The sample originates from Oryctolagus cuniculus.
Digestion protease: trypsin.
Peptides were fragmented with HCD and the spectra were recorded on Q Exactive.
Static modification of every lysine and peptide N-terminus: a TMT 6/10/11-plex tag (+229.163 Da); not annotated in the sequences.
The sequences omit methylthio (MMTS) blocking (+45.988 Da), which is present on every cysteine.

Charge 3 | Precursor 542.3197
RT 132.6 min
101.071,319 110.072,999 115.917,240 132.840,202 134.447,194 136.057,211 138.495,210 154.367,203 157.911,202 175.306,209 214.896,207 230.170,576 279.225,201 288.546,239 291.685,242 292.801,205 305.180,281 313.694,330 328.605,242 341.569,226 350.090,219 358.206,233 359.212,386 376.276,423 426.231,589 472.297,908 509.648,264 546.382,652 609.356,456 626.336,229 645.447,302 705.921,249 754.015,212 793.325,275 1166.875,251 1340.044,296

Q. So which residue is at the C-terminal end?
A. Residue: lysine (K).

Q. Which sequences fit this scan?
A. ELHQNLDGLK (confidence 99%)

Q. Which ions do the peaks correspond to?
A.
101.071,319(Q immonium) 110.072,999(H immonium) 115.917,240(n/a) 132.840,202(n/a) 134.447,194(n/a) 136.057,211(n/a) 138.495,210(n/a) 154.367,203(n/a) 157.911,202(n/a) 175.306,209(n/a) 214.896,207(n/a) 230.170,576(tag ion) 279.225,201(n/a) 288.546,239(n/a) 291.685,242(n/a) 292.801,205(n/a) 305.180,281(b3++) 313.694,330(n/a) 328.605,242(n/a) 341.569,226(n/a) 350.090,219(n/a) 358.206,233(n/a) 359.212,386(b1+) 376.276,423(y1+) 426.231,589(b5++) 472.297,908(b2+) 509.648,264(n/a) 546.382,652(y3+) 609.356,456(b3+) 626.336,229(n/a) 645.447,302(n/a) 705.921,249(n/a) 754.015,212(n/a) 793.325,275(n/a) 1166.875,251(n/a) 1340.044,296(n/a)